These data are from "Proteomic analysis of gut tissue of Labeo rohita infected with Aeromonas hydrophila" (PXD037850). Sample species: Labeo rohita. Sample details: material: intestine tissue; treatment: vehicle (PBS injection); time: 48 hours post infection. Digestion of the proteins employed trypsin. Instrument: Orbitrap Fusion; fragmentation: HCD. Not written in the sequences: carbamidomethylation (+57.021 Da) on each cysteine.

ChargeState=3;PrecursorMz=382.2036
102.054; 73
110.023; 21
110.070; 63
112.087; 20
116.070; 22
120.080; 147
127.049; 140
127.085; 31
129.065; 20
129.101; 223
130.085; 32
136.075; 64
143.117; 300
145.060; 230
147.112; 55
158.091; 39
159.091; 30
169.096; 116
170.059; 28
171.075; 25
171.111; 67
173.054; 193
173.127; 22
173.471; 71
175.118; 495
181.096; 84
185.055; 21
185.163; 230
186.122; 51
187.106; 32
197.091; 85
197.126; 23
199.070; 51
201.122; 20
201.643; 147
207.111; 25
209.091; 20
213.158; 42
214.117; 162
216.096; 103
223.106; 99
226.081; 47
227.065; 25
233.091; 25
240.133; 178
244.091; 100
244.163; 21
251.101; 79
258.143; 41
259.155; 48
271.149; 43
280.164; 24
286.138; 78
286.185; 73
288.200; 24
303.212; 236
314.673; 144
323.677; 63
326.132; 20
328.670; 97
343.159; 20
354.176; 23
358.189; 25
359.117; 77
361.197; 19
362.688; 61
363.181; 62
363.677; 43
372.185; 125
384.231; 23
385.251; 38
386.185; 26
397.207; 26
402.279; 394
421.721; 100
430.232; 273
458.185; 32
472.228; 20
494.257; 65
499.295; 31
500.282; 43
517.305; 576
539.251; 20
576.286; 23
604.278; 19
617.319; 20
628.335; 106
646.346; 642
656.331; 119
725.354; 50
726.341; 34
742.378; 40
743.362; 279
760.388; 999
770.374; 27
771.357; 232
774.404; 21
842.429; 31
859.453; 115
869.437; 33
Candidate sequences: {"DGLVNEDVKR": "secure"}
Explained intensity: 69%
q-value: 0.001
Protein's organism: Labeo rohita
Neutral mass: 1143.589 Da
Termini: one end was not made by the enzyme
Marked peaks:
102.054	immonium E
112.087	immonium R-NH3
143.117	int GL-CO
145.060	a2
158.091	y1-NH3
171.111	int GL
173.054	b2
175.118	y1
185.163	int LV-CO
186.122	int VN-CO
201.643	y3^2
213.158	int LV
214.117	int VN
216.096	int NE-CO
226.081	int NE-H2O
244.091	int NE
258.143	a3
259.155	y4^2
286.138	b3
286.185	y2-NH3
303.212	y2
314.673	y5-H2O^2
323.677	y5^2
343.159	int VNE
359.117	int NED
372.185	y6-NH3^2
385.251	y3-NH3
402.279	y3
421.721	y7-NH3^2
430.232	y7^2
458.185	int VNED
499.295	y4-H2O
500.282	y4-NH3
517.305	y4
628.335	y5-H2O
646.346	y5
742.378	y6-H2O
743.362	y6-NH3
760.388	y6
842.429	y7-NH3
859.453	y7